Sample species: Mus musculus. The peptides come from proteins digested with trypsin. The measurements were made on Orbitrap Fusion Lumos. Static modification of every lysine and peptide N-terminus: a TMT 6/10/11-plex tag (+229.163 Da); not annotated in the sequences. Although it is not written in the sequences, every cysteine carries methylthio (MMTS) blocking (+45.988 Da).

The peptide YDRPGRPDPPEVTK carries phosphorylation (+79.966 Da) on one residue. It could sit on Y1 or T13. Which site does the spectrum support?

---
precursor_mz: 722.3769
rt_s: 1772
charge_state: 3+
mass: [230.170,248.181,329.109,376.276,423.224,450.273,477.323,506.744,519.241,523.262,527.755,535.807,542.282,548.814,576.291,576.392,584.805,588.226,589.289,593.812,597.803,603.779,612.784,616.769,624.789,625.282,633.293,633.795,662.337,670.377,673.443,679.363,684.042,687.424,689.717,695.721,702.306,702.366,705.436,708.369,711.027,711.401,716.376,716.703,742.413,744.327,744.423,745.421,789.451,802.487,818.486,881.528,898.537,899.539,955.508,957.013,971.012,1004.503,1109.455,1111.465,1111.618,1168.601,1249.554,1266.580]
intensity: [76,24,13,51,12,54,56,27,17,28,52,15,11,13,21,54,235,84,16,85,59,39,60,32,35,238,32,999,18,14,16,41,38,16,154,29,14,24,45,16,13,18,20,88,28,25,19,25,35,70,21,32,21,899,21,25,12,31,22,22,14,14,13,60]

Judged by b2 at 588.226, b8(2+) at 633.795 and y6 at 899.539, the fit is to Y1 and not to T13. The peptide is Y[Phospho]DRPGRPDPPEVTK, with the modification on Y1.

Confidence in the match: almost certain
Ions assigned: 376.28 (y1); 477.32 (y2); 576.39 (y3); 705.44 (y4); 802.49 (y5); 899.54 (y6); 450.27 (y6(2+)); 1111.62 (y8); 711.40 (y11(2+)); 789.45 (y12(2+)); 588.23 (b2); 744.33 (b3); 527.76 (b6(2+)); 1266.58 (b8); 633.80 (b8(2+)); 687.42 (y4-H2O); 881.53 (y6-H2O); 519.24 (b6-NH3(2+)); 1249.55 (b8-NH3); 624.79 (b8-H2O(2+)); 625.28 (b8-NH3(2+)); 689.72 (precursor-H3PO4(3+)); 716.38 (precursor-H2O(3+)); 716.70 (precursor-NH3(3+)); 423.22 (internal-PPEV); 523.26 (internal-PGRPD); 230.17 (whole tag)